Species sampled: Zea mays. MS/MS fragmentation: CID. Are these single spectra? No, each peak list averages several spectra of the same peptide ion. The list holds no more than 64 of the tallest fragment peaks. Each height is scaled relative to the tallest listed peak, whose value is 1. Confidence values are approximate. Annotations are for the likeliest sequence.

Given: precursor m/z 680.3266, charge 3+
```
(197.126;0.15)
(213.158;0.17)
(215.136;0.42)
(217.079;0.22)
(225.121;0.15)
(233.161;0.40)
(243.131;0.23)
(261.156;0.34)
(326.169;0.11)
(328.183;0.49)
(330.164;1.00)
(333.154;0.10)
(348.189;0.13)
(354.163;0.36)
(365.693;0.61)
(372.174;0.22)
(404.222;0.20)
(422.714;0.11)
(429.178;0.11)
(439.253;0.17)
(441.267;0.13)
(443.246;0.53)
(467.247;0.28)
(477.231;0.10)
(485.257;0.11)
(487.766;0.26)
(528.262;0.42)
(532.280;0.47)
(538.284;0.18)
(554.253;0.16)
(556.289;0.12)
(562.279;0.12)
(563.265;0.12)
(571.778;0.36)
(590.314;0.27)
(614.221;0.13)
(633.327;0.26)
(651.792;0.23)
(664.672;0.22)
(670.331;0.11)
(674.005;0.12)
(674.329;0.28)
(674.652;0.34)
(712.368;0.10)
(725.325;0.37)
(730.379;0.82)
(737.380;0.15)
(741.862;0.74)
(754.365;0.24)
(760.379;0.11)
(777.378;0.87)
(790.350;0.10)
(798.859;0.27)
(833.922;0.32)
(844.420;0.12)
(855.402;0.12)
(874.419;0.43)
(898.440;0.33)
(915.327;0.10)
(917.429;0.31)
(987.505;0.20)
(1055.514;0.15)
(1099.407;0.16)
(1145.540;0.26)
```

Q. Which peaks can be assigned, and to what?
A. {"404.22": "y4", "532.28": "y6 +GA", "633.33": "y7 +T", "730.38": "y8 +P", "365.69": "y8++", "844.42": "y9 +N", "422.71": "y9++", "1055.51": "y11 +PN", "528.26": "y11++", "571.78": "y12++ +S", "651.79": "y13++ +C[Carbamidomethyl]", "725.33": "y14++ +F", "798.86": "y15++ +F", "855.40": "y16++ +I", "217.08": "b2 +TD", "330.16": "b3 +I", "443.25": "b4 +I", "590.31": "b5 +F", "737.38": "b6 +F", "712.37": "y8-H2O", "563.27": "y12-NH3++", "790.35": "y15-NH3++", "674.65": "precursor-NH3+++", "233.16": "internal-IF-CO", "261.16": "internal-IF"}

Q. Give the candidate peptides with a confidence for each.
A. TDIIFFC[Carbamidomethyl]SPNNPTGAAASR, 0.99

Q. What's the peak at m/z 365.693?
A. The peak at m/z 365.693 is assigned to y8++, which represents the last 8 residues (PTGAAASR), charge 2+.

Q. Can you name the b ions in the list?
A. b2, b3, b4, b5 and b6.